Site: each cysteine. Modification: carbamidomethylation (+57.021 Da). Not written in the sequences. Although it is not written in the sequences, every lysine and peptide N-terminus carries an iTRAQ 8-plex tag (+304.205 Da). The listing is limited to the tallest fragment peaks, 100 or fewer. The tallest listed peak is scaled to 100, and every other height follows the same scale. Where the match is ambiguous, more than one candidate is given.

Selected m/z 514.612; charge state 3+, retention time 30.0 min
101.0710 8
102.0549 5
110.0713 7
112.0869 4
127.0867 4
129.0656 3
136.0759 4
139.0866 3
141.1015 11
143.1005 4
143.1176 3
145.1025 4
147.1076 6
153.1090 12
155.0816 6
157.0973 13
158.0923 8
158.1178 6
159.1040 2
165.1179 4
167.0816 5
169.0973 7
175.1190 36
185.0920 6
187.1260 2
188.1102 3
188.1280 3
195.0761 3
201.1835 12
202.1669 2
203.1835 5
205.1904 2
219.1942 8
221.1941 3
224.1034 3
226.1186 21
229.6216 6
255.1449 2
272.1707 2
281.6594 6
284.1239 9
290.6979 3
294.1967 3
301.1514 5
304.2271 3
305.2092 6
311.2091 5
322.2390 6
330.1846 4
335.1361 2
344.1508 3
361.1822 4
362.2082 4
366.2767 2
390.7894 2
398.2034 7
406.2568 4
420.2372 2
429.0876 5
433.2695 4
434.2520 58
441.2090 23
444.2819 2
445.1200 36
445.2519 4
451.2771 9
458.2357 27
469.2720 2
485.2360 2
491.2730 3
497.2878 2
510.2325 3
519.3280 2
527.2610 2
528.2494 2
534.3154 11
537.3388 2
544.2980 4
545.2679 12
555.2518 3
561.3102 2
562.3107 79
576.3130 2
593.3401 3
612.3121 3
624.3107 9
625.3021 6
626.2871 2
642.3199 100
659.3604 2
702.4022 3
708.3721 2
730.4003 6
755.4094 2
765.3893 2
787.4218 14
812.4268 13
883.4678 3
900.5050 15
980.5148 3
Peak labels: imm Q at 101.0710, imm E at 102.0549, imm R-NH3 at 112.0869, internal-PG-CO at 127.0867, internal-AG at 129.0656, internal-PA-CO at 141.1015, internal-PG at 155.0816, internal-PS-CO at 157.0973, y1-NH3 at 158.0923, internal-PS-H2O at 167.0816, internal-PA at 169.0973, y1 at 175.1190, internal-PS at 185.0920, internal-QP at 226.1186, y4++ at 229.6216, internal-PGE at 284.1239, intact tag at 305.2092, y3-NH3 at 344.1508, y3 at 361.1822, y8-NH3++ at 398.2034, a1 at 406.2568, b1 at 434.2520, y4-NH3 at 441.2090, y4 at 458.2357, y5-H2O at 527.2610, y5-NH3 at 528.2494, a2 at 534.3154, b2-H2O at 544.2980, y5 at 545.2679, b2 at 562.3107, y6-H2O at 624.3107, y6-NH3 at 625.3021, y6 at 642.3199, b3 at 659.3604, a4 at 702.4022, b4 at 730.4003, y7 at 755.4094, b5 at 787.4218, y8 at 812.4268, y9 at 883.4678, b6 at 900.5050, y10 at 980.5148
Hits:
#1 EQPAGLPSPGER - very high
PTMs: only the fixed ones
Molecular formula: C59[13C]7H108N19[15N]O22
Calculated mass: 1540.8152 Da
Matched intensity: 70%
Bonds covered: 10 of 11
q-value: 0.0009

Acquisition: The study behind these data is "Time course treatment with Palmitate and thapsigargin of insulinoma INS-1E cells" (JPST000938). Sample from Rattus rattus. Sample conditions: material: INS-1E insulinoma cells; strain: INS-1E. The peptides come from proteins digested with trypsin. Instrument and fragmentation method: LTQ Orbitrap Velos, HCD.